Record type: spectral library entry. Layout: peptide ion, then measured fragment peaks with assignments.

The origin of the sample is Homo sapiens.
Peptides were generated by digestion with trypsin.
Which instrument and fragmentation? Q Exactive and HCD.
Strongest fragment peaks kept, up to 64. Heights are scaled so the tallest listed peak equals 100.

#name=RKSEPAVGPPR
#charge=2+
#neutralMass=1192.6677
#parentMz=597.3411
|| Mass || Height || ion ||
|| 108.958 || 5 ||  ||
|| 108.997 || 3 ||  ||
|| 109.034 || 2 ||  ||
|| 110.071 || 12 ||  ||
|| 112.087 || 7 || immonium R-NH3 ||
|| 117.102 || 2 ||  ||
|| 129.102 || 84 ||  ||
|| 130.086 || 3 ||  ||
|| 147.112 || 6 ||  ||
|| 149.271 || 4 ||  ||
|| 149.330 || 14 ||  ||
|| 149.338 || 10 ||  ||
|| 149.392 || 5 ||  ||
|| 149.400 || 6 ||  ||
|| 149.456 || 3 ||  ||
|| 157.108 || 13 || y1-H2O ||
|| 175.119 || 10 || y1 ||
|| 183.149 || 8 ||  ||
|| 207.879 || 4 ||  ||
|| 211.144 || 5 ||  ||
|| 228.134 || 6 || internal AVG ||
|| 242.186 || 7 ||  ||
|| 258.144 || 3 ||  ||
|| 268.176 || 3 || b2-NH3 ||
|| 303.873 || 3 ||  ||
|| 331.968 || 2 ||  ||
|| 352.197 || 11 || y3-NH3 ||
|| 369.224 || 3 || y3 ||
|| 386.155 || 3 ||  ||
|| 409.218 || 8 || y4-NH3 ||
|| 426.245 || 4 || y4 ||
|| 456.256 || 2 ||  ||
|| 473.282 || 2 || a4 ||
|| 476.763 || 27 ||  ||
|| 484.250 || 5 || b4-NH3 ||
|| 501.277 || 15 || b4 ||
|| 519.289 || 4 || y10 2+ ||
|| 539.268 || 4 ||  ||
|| 540.809 || 5 ||  ||
|| 543.286 || 4 ||  ||
|| 567.817 || 6 ||  ||
|| 580.325 || 3 ||  ||
|| 588.336 || 12 || precursor-H2O 2+ ||
|| 588.827 || 100 || precursor-NH3 2+ ||
|| 669.365 || 4 || b6 ||
|| 671.350 || 3 ||  ||
|| 693.402 || 33 || y7 ||
|| 705.366 || 5 ||  ||
|| 740.439 || 7 || a7 ||
|| 742.383 || 15 ||  ||
|| 768.434 || 13 || b7 ||
|| 806.412 || 3 ||  ||
|| 822.443 || 4 || y8 ||
|| 825.455 || 18 || b8 ||
|| 855.465 || 6 ||  ||
|| 866.432 || 5 ||  ||
|| 909.475 || 15 || y9 ||
|| 934.505 || 5 ||  ||
|| 952.518 || 61 ||  ||
|| 967.482 || 17 ||  ||
|| 1009.422 || 5 ||  ||
|| 1019.558 || 3 || b10 ||
|| 1037.572 || 27 || y10 ||
|| 1134.621 || 12 ||  ||
How sure: 0.99

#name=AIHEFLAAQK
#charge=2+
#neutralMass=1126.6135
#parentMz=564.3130
|| Mass || Height || ion ||
|| 101.071 || 19 || immonium Q ||
|| 102.055 || 10 || immonium E ||
|| 110.071 || 93 || immonium H ||
|| 120.044 || 27 ||  ||
|| 120.081 || 16 || immonium F ||
|| 129.066 || 6 ||  ||
|| 129.102 || 100 || y1-H2O ||
|| 130.086 || 30 || y1-NH3 ||
|| 136.075 || 15 ||  ||
|| 147.112 || 52 || y1 ||
|| 157.133 || 38 || a2 ||
|| 175.119 || 13 ||  ||
|| 185.128 || 7 || b2 ||
|| 200.102 || 8 || internal AQ ||
|| 201.123 || 5 ||  ||
|| 215.139 || 13 ||  ||
|| 231.097 || 24 ||  ||
|| 235.107 || 5 ||  ||
|| 239.114 || 5 || internal HE-CO ||
|| 240.134 || 11 ||  ||
|| 242.186 || 4 ||  ||
|| 243.133 || 6 ||  ||
|| 249.097 || 8 || internal HE-H2O ||
|| 250.118 || 6 ||  ||
|| 251.149 || 7 || internal IH ||
|| 257.161 || 19 || y2-H2O ||
|| 258.145 || 25 || y2-NH3 ||
|| 260.197 || 3 ||  ||
|| 267.108 || 27 || internal HE ||
|| 275.171 || 10 || y2 ||
|| 304.176 || 16 || b3-H2O ||
|| 311.171 || 3 ||  ||
|| 322.187 || 33 || b3 ||
|| 346.208 || 15 || y3 ||
|| 414.176 || 7 || internal HEF ||
|| 416.297 || 6 ||  ||
|| 417.245 || 16 || y4 ||
|| 443.227 || 5 ||  ||
|| 451.229 || 21 || b4 ||
|| 463.739 || 15 || y8-NH3 2+ ||
|| 472.252 || 100 || y8 2+ ||
|| 527.259 || 8 || internal IHEF ||
|| 528.795 || 7 || y9 2+ ||
|| 530.327 || 6 || y5 ||
|| 598.297 || 37 || b5 ||
|| 602.344 || 10 ||  ||
|| 641.340 || 5 ||  ||
|| 648.328 || 5 ||  ||
|| 669.333 || 29 ||  ||
|| 677.396 || 36 || y6 ||
|| 683.386 || 3 || a6 ||
|| 711.380 || 16 || b6 ||
|| 740.368 || 6 ||  ||
|| 782.417 || 20 || b7 ||
|| 788.427 || 3 || y7-H2O ||
|| 797.392 || 12 ||  ||
|| 806.438 || 49 || y7 ||
|| 816.400 || 6 ||  ||
|| 821.400 || 4 ||  ||
|| 853.456 || 13 || b8 ||
|| 885.395 || 6 ||  ||
|| 943.497 || 25 || y8 ||
|| 990.445 || 11 ||  ||
|| 1008.453 || 12 ||  ||
How sure: 0.99

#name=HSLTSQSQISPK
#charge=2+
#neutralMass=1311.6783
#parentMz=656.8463
|| Mass || Height || ion ||
|| 110.071 || 100 || immonium H ||
|| 127.086 || 10 ||  ||
|| 129.102 || 42 || y1-H2O ||
|| 130.086 || 6 || y1-NH3 ||
|| 147.113 || 21 || y1 ||
|| 155.081 || 22 ||  ||
|| 171.076 || 6 ||  ||
|| 197.103 || 7 || a2 ||
|| 207.087 || 6 || b2-H2O ||
|| 225.098 || 56 || b2 ||
|| 226.118 || 11 ||  ||
|| 226.154 || 9 || y2-H2O ||
|| 240.134 || 6 ||  ||
|| 240.170 || 11 ||  ||
|| 244.165 || 52 || y2 ||
|| 250.154 || 7 ||  ||
|| 258.144 || 20 ||  ||
|| 268.165 || 78 ||  ||
|| 276.155 || 34 ||  ||
|| 290.161 || 14 ||  ||
|| 325.186 || 9 ||  ||
|| 331.197 || 31 || y3 ||
|| 336.228 || 9 ||  ||
|| 338.182 || 9 || b3 ||
|| 351.202 || 12 ||  ||
|| 353.254 || 42 ||  ||
|| 369.212 || 11 ||  ||
|| 379.197 || 10 ||  ||
|| 381.249 || 29 ||  ||
|| 389.239 || 49 ||  ||
|| 397.207 || 14 ||  ||
|| 444.280 || 7 || y4 ||
|| 465.269 || 9 ||  ||
|| 471.292 || 24 ||  ||
|| 472.295 || 62 ||  ||
|| 482.296 || 25 ||  ||
|| 502.323 || 7 ||  ||
|| 510.290 || 34 ||  ||
|| 577.294 || 6 ||  ||
|| 592.315 || 9 ||  ||
|| 599.372 || 6 ||  ||
|| 624.316 || 7 ||  ||
|| 638.390 || 18 ||  ||
|| 638.836 || 5 ||  ||
|| 639.342 || 10 ||  ||
|| 647.839 || 55 || precursor-H2O 2+ ||
|| 654.320 || 7 || b6 ||
|| 659.371 || 8 || y6 ||
|| 787.427 || 6 || y7 ||
|| 805.895 || 6 ||  ||
|| 851.398 || 11 || b8-H2O ||
|| 869.409 || 16 || b8 ||
|| 874.459 || 19 || y8 ||
|| 886.420 || 11 ||  ||
|| 964.481 || 6 || b9-H2O ||
|| 975.509 || 37 || y9 ||
|| 982.494 || 12 || b9 ||
|| 1013.527 || 12 ||  ||
|| 1051.515 || 17 || b10-H2O ||
|| 1062.555 || 5 ||  ||
|| 1069.524 || 14 || b10 ||
|| 1088.592 || 39 || y10 ||
|| 1175.623 || 54 || y11 ||
|| 1185.610 || 6 ||  ||
How sure: 0.99

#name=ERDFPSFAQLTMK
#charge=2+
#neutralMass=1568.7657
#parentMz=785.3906
|| Mass || Height || ion ||
|| 101.071 || 27 || immonium Q ||
|| 102.055 || 13 || a1 ||
|| 104.053 || 22 || immonium M ||
|| 110.071 || 46 ||  ||
|| 120.081 || 42 || immonium F ||
|| 129.102 || 94 || y1-H2O ||
|| 130.086 || 32 || y1-NH3 ||
|| 131.118 || 22 ||  ||
|| 133.043 || 14 ||  ||
|| 136.076 || 35 ||  ||
|| 144.077 || 15 ||  ||
|| 147.113 || 76 || y1 ||
|| 173.128 || 12 ||  ||
|| 175.119 || 30 ||  ||
|| 183.149 || 13 ||  ||
|| 200.102 || 13 || internal AQ ||
|| 201.123 || 13 ||  ||
|| 211.144 || 15 ||  ||
|| 269.124 || 12 || b2-NH3 ||
|| 274.122 || 12 ||  ||
|| 278.153 || 56 || y2 ||
|| 304.161 || 17 ||  ||
|| 379.201 || 47 || y3 ||
|| 401.176 || 19 || b3 ||
|| 442.277 || 15 ||  ||
|| 472.718 || 12 ||  ||
|| 475.721 || 33 || b8 2+ ||
|| 492.285 || 22 || y4 ||
|| 539.750 || 18 || b9 2+ ||
|| 548.244 || 17 || b4 ||
|| 596.293 || 15 || b10 2+ ||
|| 619.266 || 17 ||  ||
|| 627.391 || 23 ||  ||
|| 691.380 || 11 || y6 ||
|| 720.867 || 20 || y12 2+ ||
|| 732.324 || 18 || b6 ||
|| 776.385 || 45 || precursor-H2O 2+ ||
|| 813.456 || 14 ||  ||
|| 851.407 || 15 || a7 ||
|| 879.398 || 44 || b7 ||
|| 922.442 || 14 || a8 ||
|| 928.478 || 12 ||  ||
|| 939.908 || 17 ||  ||
|| 941.504 || 12 ||  ||
|| 942.504 || 14 ||  ||
|| 950.434 || 58 || b8 ||
|| 966.473 || 14 ||  ||
|| 967.467 || 14 ||  ||
|| 989.440 || 10 ||  ||
|| 1022.535 || 21 || y9 ||
|| 1039.959 || 11 ||  ||
|| 1040.461 || 27 ||  ||
|| 1050.500 || 20 || a9 ||
|| 1078.493 || 100 || b9 ||
|| 1095.527 || 11 ||  ||
|| 1163.582 || 48 || a10 ||
|| 1169.598 || 11 || y10 ||
|| 1191.579 || 42 || b10 ||
|| 1248.610 || 22 ||  ||
|| 1264.633 || 21 || a11 ||
|| 1274.614 || 30 || b11-H2O ||
|| 1292.627 || 37 || b11 ||
|| 1395.674 || 22 || a12 ||
|| 1423.660 || 21 || b12 ||
How sure: 0.99

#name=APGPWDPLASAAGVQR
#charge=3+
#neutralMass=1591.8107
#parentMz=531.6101
|| Mass || Height || ion ||
|| 101.071 || 8 || immonium Q ||
|| 102.055 || 7 ||  ||
|| 110.071 || 6 ||  ||
|| 120.081 || 11 ||  ||
|| 129.102 || 22 ||  ||
|| 131.081 || 15 || internal AS-CO ||
|| 136.075 || 24 ||  ||
|| 141.065 || 7 || internal AS-H2O ||
|| 141.102 || 5 || a2 ||
|| 147.113 || 7 ||  ||
|| 155.081 || 6 || internal PG ||
|| 159.076 || 18 || internal AS ||
|| 173.128 || 6 ||  ||
|| 175.119 || 20 || y1 ||
|| 183.112 || 7 ||  ||
|| 183.149 || 6 ||  ||
|| 190.053 || 8 ||  ||
|| 201.123 || 18 ||  ||
|| 203.085 || 9 ||  ||
|| 212.102 || 7 ||  ||
|| 228.134 || 26 || internal VQ ||
|| 229.118 || 11 ||  ||
|| 254.149 || 6 || internal LAS-H2O ||
|| 261.089 || 7 ||  ||
|| 269.124 || 5 ||  ||
|| 272.160 || 15 || internal LAS ||
|| 286.152 || 12 || y2-NH3 ||
|| 303.177 || 12 || y2 ||
|| 303.884 || 7 ||  ||
|| 312.155 || 5 ||  ||
|| 329.701 || 6 ||  ||
|| 338.706 || 5 ||  ||
|| 361.168 || 7 ||  ||
|| 399.165 || 8 || internal PWD ||
|| 402.245 || 11 || y3 ||
|| 403.712 || 5 ||  ||
|| 438.212 || 15 || internal PGPW ||
|| 456.187 || 6 || internal GPWD ||
|| 459.266 || 100 || y4 ||
|| 487.740 || 7 ||  ||
|| 507.233 || 7 ||  ||
|| 509.253 || 6 || b5 ||
|| 535.228 || 5 ||  ||
|| 553.239 || 42 || internal PGPWD ||
|| 578.270 || 10 ||  ||
|| 601.340 || 32 || y6 ||
|| 606.264 || 21 || b6-H2O ||
|| 616.815 || 9 ||  ||
|| 624.276 || 55 || b6 ||
|| 665.369 || 5 ||  ||
|| 673.359 || 8 ||  ||
|| 688.371 || 58 || y7 ||
|| 721.327 || 29 || b7 ||
|| 730.870 || 9 ||  ||
|| 741.397 || 13 || y8-H2O ||
|| 759.409 || 41 || y8 ||
|| 834.411 || 46 || b8 ||
|| 842.433 || 6 ||  ||
|| 873.390 || 11 ||  ||
|| 905.446 || 14 || b9 ||
|| 957.461 || 8 ||  ||
|| 974.471 || 28 || b10-H2O ||
|| 992.477 || 6 || b10 ||
|| 1005.499 || 7 ||  ||
How sure: 0.98